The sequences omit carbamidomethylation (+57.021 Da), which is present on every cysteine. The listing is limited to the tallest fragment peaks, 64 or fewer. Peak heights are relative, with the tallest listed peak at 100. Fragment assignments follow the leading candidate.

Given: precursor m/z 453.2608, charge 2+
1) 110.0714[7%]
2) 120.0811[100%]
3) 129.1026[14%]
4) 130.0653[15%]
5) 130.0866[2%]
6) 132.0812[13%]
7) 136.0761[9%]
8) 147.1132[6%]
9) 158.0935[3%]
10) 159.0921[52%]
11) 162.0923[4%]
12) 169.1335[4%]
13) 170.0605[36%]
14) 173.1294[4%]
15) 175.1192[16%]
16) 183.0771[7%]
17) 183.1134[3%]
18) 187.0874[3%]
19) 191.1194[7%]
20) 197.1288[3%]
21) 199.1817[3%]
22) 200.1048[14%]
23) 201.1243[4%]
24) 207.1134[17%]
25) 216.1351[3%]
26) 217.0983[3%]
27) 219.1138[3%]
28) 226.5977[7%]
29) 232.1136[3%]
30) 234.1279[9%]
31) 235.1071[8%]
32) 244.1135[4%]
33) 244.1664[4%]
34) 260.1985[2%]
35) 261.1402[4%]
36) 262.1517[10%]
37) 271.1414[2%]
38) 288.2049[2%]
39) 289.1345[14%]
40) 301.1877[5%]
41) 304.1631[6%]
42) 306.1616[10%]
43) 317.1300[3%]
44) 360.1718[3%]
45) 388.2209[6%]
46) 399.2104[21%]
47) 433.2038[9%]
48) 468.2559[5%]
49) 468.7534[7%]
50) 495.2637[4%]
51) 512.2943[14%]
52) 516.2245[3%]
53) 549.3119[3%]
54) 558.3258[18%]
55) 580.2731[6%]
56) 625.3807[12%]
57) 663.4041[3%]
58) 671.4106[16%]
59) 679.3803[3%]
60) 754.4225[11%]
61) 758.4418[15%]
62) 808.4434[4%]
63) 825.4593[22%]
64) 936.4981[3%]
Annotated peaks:
mz,ion
147.1132,y1 +K
244.1664,y2 +P
301.1877,y3 +G
388.2209,y4 +S
558.3258,y6 +GI
671.4106,y7 +L
758.4418,y8 +S
235.1071,b2 +FS
129.1026,y1-18
130.0866,y1-17
217.0983,b2-18
207.1134,a2
120.0811,imm F
Best match: FSLGISGPK (prob. 0.99)
Calculated mass: 904.5018 Da | Error: +5.8 ppm | Explained intensity: 34% | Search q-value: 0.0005 | Precursor neutral mass: 904.507 Da | Order not shown by the fragments: G4-I5

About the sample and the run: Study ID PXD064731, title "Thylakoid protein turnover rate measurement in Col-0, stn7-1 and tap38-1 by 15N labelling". Species of origin: Arabidopsis thaliana. Recorded for this sample: strain: Col-0; genotype: wild type; treatment: 15N metabolic labelling. The proteins had been digested by trypsin. Instrument and fragmentation method: Orbitrap Exploris 240, HCD.